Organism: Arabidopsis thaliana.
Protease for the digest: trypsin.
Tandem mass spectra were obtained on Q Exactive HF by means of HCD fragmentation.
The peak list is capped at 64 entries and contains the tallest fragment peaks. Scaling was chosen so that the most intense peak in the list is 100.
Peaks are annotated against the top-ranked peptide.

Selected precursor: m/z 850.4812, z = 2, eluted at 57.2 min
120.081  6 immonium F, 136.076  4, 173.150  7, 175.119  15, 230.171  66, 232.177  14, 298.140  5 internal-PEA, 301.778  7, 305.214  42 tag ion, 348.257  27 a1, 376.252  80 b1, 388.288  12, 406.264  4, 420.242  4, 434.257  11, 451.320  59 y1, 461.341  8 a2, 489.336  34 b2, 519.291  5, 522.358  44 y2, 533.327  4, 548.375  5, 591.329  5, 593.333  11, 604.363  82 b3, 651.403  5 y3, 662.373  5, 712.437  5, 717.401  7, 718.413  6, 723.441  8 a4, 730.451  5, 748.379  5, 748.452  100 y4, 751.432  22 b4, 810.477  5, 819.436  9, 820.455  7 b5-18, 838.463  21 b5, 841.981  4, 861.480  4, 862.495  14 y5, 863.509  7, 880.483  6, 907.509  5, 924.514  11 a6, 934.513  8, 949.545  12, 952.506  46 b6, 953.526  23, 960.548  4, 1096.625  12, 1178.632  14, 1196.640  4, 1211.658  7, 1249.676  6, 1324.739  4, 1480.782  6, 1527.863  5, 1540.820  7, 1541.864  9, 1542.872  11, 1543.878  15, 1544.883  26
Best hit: [+304.2071]-AIDFSNPEAK[+304.2071] (99%)
PTMs: a TMTpro tag on the N-terminus and a TMTpro tag on K10; Theoretical neutral mass: 1698.9438 Da; Precursor mass error: +2.4 ppm; Matched intensity: 60%; Precursor neutral mass: 1698.948 Da; Order taken from the database: none